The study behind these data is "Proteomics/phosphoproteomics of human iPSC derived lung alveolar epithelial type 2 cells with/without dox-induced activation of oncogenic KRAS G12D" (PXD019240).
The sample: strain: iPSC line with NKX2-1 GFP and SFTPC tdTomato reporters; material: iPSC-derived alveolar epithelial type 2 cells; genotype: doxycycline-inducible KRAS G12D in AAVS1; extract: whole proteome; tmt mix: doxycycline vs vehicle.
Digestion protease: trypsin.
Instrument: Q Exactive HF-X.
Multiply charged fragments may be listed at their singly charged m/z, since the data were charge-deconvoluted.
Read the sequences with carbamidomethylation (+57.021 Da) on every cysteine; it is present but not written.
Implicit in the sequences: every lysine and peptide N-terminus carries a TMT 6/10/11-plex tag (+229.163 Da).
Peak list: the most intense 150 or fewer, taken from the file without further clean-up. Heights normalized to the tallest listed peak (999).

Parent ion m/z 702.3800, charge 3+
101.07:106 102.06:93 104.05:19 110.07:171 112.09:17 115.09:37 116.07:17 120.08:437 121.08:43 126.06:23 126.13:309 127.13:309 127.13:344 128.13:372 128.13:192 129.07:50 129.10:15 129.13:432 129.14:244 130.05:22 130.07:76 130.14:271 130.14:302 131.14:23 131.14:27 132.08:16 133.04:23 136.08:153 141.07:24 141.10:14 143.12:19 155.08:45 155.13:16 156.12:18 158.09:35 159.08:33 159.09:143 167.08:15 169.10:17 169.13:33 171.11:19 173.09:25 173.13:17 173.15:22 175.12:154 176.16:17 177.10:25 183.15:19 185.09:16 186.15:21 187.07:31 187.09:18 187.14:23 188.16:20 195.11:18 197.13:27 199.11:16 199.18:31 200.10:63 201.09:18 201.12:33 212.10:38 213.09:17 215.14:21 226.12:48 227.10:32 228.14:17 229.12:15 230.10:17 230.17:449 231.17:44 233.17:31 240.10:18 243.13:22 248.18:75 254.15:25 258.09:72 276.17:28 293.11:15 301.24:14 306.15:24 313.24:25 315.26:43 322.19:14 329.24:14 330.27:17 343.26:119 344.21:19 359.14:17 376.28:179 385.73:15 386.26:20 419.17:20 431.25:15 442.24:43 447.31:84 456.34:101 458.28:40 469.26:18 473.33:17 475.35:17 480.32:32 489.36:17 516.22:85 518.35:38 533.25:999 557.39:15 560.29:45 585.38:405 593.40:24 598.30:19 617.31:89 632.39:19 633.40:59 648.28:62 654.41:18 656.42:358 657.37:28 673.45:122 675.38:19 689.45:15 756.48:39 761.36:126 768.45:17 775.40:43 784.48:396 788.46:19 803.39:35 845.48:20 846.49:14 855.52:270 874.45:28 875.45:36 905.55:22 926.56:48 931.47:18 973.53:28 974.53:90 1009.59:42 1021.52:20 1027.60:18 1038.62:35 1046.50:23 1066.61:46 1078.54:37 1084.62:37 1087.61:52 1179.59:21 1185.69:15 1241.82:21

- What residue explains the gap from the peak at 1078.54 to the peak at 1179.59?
  The step is 101.05; threonine (T) has residue mass 101.05 and matches it.

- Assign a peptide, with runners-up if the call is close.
  LLEAQAATGFLLDPCTR (very strong, 99%)

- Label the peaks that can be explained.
  imm. Q	101.07
imm. E	102.06
imm. R-17	112.09
imm. F	120.08
imm. F isotope	121.08
reporter	126.13
reporter	127.13
reporter	127.13
reporter	128.13
reporter	128.13
reporter	129.13
reporter	129.14
reporter	130.14
reporter	130.14
reporter	131.14
reporter	131.14
imm. C(cam)	133.04
internal-TG-18	141.07
internal-AT-18	155.08
y1-17	158.09
internal-TG	159.08
internal-AT	173.09
y1	175.12
internal-DP-28	185.09
internal-AQ	200.10
internal-EA	201.09
internal-LD-28	201.12
internal-DP	213.09
internal-LE-28	215.14
internal-LD	229.12
internal-PC-28	230.10
tag ion	230.17
tag ion isotope	231.17
internal-LE	243.13
internal-PC	258.09
y2	276.17
internal-TGF	306.15
a1	315.26
b1	343.26
internal-PCT	359.14
y3-17	419.17
b2	456.34
y4-17	516.22
y4	533.25
a3	557.39
b3	585.38
y5	648.28
b4	656.42
a5	756.48
y6	761.36
b5	784.48
b6	855.52
y7	874.45
b7	926.56
b8-18	1009.59
y8	1021.52
b8	1027.60
b9-18	1066.61
y9	1078.54
b9	1084.62
y10	1179.59

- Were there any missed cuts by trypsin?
  Missed cleavages: none.

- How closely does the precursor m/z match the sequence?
  A theoretical m/z of 702.3803 puts the error at -0.4 ppm.